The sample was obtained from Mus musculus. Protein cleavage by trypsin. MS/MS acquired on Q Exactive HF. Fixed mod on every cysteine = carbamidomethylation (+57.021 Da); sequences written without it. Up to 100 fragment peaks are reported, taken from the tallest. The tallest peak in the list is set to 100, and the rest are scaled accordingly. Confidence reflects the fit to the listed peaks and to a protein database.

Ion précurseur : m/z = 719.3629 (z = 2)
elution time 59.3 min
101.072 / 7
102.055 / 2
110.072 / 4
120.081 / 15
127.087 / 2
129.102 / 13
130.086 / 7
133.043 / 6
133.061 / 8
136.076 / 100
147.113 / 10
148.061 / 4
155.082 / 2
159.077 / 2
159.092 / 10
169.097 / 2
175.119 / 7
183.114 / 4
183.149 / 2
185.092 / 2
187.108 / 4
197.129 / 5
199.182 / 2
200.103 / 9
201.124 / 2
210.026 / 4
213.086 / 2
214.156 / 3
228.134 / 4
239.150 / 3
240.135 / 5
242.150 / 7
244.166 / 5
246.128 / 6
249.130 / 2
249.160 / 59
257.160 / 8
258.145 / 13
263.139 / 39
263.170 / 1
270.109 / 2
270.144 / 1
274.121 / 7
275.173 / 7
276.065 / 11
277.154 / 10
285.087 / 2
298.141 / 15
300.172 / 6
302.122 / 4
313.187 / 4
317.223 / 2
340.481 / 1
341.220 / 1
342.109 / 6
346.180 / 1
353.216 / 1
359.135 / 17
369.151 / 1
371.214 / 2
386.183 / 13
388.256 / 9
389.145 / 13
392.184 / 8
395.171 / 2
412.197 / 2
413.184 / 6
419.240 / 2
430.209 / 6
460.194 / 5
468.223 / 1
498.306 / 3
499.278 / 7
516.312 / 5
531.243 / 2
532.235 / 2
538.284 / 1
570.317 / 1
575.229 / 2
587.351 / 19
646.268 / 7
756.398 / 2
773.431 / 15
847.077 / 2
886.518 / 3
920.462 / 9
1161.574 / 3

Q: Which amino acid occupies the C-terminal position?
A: Lysine [K].

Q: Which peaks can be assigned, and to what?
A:
* 101.07 = imm Q
* 129.10 = y1-H2O+
* 130.09 = y1-NH3+
* 133.04 = imm C(cam)
* 136.08 = imm Y
* 147.11 = y1+
* 159.09 = imm W
* 200.10 = internal AQ
* 214.16 = internal QI-CO
* 242.15 = internal QI
* 246.13 = internal CL-CO
* 249.16 = a2+
* 257.16 = y2-H2O+
* 258.15 = y2-NH3+
* 274.12 = internal CL
* 275.17 = y2+
* 276.07 = internal DC
* 277.15 = b2+
* 300.17 = internal LW
* 313.19 = internal AQI
* 386.18 = internal WAQ
* 388.26 = y3+
* 392.18 = b3+
* 498.31 = y4-H2O+
* 516.31 = y4+
* 531.24 = internal CLWA
* 575.23 = internal DCLW
* 587.35 = y5+
* 756.40 = y6-NH3+
* 773.43 = y6+
* 886.52 = y7+
* 1161.57 = y9+

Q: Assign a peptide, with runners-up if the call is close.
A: YLDCLWAQIQK - 99%

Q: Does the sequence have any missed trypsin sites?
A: No missed sites.

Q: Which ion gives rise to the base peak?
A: Peak at m/z 136.076, assigned imm Y: the immonium ion of tyrosine.

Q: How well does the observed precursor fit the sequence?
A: With a calculated m/z of 719.3634, the error comes to -0.7 ppm.

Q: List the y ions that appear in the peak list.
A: y1, y2, y3, y4, y5, y6, y7 and y9.